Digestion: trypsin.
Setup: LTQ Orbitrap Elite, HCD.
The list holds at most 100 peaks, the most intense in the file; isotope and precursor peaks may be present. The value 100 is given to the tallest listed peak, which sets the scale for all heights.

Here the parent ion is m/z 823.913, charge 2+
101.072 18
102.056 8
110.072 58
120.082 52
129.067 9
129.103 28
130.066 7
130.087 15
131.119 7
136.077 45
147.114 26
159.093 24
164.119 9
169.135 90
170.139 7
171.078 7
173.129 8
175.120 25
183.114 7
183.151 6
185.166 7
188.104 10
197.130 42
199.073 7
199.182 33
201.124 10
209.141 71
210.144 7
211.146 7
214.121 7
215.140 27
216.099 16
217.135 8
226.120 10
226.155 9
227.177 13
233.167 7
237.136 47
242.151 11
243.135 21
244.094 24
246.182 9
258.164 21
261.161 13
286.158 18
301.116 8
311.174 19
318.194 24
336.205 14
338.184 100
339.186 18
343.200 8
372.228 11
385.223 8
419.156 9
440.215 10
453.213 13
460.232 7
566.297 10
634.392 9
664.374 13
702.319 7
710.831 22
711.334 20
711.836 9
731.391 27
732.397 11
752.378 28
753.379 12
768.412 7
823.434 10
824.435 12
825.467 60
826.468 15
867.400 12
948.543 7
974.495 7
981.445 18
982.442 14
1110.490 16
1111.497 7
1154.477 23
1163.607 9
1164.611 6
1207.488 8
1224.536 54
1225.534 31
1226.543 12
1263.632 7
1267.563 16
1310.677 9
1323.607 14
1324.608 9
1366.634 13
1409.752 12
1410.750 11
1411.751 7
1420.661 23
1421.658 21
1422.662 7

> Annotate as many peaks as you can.
imm. E 102.056
imm. Y 136.077
imm. W 159.093
y1 175.120
a2 199.182
b2 227.177
int PVN 311.174
y2 338.184
y2 13C 339.186
int PVNE 440.215
y3 453.213
y4 566.297
y11-NH3++ 702.319
y11++ 710.831
y11++ 13C 711.334
y11++ 13C2 711.836
y5 752.378
y5 13C 753.379
y6 867.400
y7 981.445
y7 13C 982.442
y8 1110.490
y8 13C 1111.497
y9 1224.536
y9 13C 1225.534
y9 13C2 1226.543
y10 1323.607
y10 13C 1324.608
y11 1420.661
y11 13C 1421.658
y11 13C2 1422.662

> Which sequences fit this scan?
- LLPVNENDWIDYR [0.99]
Probably mixed in: HVVFGEVVDGFDVVK, charge 2, m/z 823.44; its peaks: y1 147.114, b2 237.136, y2 246.182, b3 336.205, y6 664.374, b7 768.412, y11 1163.607, y12 1310.677